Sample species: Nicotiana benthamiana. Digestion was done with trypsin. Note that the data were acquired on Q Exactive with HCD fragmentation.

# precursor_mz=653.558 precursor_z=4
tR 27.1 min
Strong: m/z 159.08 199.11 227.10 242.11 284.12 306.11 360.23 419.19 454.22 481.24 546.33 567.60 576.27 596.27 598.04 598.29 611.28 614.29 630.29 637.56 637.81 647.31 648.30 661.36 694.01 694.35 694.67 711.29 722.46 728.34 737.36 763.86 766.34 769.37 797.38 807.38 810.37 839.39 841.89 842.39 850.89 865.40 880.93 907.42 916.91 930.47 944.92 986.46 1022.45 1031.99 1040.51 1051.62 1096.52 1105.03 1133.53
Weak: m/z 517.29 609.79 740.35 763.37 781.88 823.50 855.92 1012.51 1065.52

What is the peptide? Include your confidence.
SAM(ox)PEGYVQERTIFFKDDGNYK - 0.99

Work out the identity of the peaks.
481.24 is y_4+ | 596.27 is y_5+ | 711.29 is y_6+ | 839.39 is y_7+ | 986.46 is y_8+ | 1133.53 is y_9+ | 880.93 is y_14++ | 930.47 is y_15++ | 1040.51 is y_17++ | 694.01 is y_17+++ | 1105.03 is y_18++ | 769.37 is y_19+++ | 159.08 is b_2+ | 306.11 is b_3+ | 1031.99 is y_17-NH3++ | 1096.52 is y_18-NH3++ | 242.11 is b_3-CH4SO+ | 637.56 is p-CH4SO++++ | 284.12 is int PEG | 637.81 is p-CH4SO++++ iso1

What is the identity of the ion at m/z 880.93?
The peak at m/z 880.93 comes from y_14++, that is, the last 14 residues (QERTIFFKDDGNYK), charge 2+.

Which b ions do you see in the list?
b2 and b3.